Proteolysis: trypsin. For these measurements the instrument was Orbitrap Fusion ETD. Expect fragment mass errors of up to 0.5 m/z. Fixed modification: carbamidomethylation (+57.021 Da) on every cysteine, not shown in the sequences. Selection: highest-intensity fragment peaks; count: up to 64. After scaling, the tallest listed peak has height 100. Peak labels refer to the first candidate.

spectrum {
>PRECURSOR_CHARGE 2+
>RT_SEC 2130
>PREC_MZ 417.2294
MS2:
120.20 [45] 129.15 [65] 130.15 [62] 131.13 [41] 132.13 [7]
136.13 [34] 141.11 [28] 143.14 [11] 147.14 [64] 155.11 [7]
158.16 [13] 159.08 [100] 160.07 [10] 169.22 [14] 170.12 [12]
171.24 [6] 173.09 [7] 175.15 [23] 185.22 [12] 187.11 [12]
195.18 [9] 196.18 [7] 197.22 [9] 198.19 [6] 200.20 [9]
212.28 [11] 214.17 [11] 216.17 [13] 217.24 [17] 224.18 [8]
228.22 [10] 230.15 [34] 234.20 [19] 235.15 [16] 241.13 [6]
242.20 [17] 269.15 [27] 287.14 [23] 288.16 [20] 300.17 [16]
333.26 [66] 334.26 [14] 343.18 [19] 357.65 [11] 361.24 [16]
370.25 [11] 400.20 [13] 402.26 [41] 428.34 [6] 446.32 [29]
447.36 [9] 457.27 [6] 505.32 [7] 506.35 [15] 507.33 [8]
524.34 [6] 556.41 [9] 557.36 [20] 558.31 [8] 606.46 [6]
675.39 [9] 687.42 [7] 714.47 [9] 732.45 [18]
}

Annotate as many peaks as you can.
{"y1": 147.14, "y2": 333.26, "y3": 446.32, "y5": 675.39, "y6": 732.45, "b6": 687.42, "y1-H2O": 129.15, "y3-H2O": 428.34, "y4-NH3": 557.36, "y6-H2O": 714.47, "b2-H2O": 141.11, "b3-H2O": 242.20, "b4-H2O": 370.25, "y3 isotope": 447.36, "y4-NH3 isotope": 558.31}

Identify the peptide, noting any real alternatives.
TGTQLWK 0.99

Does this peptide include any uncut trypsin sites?
There are none.

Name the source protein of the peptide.
Pyrrolo-quinoline quinone (NU08_1347, A0A444W203, Flavobacterium anhuiense), residues 315 to 321; number of other genes with the same peptide: 2.

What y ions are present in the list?
y1, y2, y3, y5 and y6.